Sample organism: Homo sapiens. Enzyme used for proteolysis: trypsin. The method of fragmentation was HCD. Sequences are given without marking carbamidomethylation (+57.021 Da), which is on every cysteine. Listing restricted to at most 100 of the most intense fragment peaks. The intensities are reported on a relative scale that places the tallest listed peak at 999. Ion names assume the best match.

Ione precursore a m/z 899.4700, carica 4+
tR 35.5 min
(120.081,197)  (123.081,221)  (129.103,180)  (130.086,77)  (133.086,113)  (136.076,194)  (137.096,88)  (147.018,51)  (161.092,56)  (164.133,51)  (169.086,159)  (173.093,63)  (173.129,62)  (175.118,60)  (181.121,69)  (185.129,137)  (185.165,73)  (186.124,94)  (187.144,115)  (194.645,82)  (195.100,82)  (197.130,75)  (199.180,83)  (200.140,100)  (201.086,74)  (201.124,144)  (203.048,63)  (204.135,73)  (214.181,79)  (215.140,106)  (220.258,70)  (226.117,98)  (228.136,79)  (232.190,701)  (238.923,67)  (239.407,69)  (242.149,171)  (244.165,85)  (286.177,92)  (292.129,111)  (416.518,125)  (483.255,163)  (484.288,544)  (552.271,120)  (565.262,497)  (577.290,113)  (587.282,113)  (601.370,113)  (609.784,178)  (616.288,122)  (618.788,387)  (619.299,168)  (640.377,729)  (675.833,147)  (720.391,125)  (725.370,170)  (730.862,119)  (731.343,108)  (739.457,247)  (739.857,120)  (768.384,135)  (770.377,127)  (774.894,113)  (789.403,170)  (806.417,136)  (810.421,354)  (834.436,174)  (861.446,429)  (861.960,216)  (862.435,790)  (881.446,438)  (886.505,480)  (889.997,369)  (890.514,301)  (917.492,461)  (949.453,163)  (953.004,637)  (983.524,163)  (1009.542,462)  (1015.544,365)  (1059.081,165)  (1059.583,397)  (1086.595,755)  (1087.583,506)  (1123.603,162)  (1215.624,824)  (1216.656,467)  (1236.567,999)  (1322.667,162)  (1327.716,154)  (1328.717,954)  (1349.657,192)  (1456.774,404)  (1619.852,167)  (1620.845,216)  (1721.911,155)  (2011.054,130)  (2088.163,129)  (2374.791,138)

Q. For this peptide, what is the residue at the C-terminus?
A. Lysine [K].

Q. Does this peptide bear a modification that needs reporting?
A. Yes, modified as follows: deamidation on Q14.

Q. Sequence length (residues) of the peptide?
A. The peptide is 33 residues long.

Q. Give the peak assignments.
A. 120.081 -> imm F, 129.103 -> y1-H2O, 130.086 -> y1-NH3, 136.076 -> imm Y, 173.093 -> int AT, 173.129 -> int SL-CO, 185.129 -> int LA, 187.144 -> int LT-CO, 201.086 -> int EA, 201.124 -> int SL, 215.140 -> int LT, 242.149 -> int QL, 286.177 -> int ALT, 292.129 -> int YQ, 484.288 -> y4, 552.271 -> b11-H2O++, 565.262 -> b5, 609.784 -> b12-H2O++, 618.788 -> b12++, 640.377 -> y6, 720.391 -> y13-NH3++, 730.862 -> b14-H2O++, 731.343 -> b7-H2O, 739.457 -> y7, 739.857 -> b14++, 789.403 -> b15++, 810.421 -> y14++, 834.436 -> a8, 862.435 -> b8, 881.446 -> b17++, 886.505 -> y8, 917.492 -> y16++, 949.453 -> b9, 953.004 -> y17++, 1009.542 -> y18++, 1015.544 -> y9, 1059.081 -> y19++, 1059.583 -> y19++ isotope, 1086.595 -> y10, 1123.603 -> y20++, 1215.624 -> y11, 1236.567 -> b12, 1328.717 -> y12, 1349.657 -> b13, 1456.774 -> y13, 1619.852 -> y14, 1620.845 -> y14 isotope

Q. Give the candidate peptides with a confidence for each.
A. KTGDYPSLSATDIQ[Deamidated]VLALTYQLEAEFVGVSHLK
Estimated probability: 0.99